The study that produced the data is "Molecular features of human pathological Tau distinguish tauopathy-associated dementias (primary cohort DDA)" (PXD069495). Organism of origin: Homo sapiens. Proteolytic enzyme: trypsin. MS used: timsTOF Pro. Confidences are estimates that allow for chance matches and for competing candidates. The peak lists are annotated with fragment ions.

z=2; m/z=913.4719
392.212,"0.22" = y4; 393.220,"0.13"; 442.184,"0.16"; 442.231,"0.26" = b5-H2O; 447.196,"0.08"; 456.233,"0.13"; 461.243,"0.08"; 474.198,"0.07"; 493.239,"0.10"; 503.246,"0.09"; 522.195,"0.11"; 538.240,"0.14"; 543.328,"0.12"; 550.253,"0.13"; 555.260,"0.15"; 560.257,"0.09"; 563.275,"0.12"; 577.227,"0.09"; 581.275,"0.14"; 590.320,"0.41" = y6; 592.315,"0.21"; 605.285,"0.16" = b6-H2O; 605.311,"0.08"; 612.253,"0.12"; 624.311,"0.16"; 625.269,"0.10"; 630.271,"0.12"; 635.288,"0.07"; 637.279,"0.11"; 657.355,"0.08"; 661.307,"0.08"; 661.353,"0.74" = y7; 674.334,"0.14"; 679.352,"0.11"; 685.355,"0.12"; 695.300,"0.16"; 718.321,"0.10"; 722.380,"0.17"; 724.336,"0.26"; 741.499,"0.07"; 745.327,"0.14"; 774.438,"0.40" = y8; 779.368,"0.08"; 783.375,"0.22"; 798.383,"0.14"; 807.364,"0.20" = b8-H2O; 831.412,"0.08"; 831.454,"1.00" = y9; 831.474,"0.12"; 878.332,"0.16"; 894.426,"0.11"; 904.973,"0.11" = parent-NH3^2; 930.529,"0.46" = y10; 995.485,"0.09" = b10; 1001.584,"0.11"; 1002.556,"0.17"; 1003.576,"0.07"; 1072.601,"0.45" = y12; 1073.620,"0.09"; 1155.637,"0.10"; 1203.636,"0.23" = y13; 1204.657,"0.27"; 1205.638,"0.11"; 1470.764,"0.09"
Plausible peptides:
#1 TIGSTYMAAVGLAPTSGTK	90%
Mods: none | Calculated mass: 1824.9292 Da | Error: +0.1 ppm | Cleavages seen: 8 of 18 | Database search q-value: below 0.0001 | Taxon: Homo sapiens | Order not shown by the fragments: T1-Y6, P14-T15, S16-K19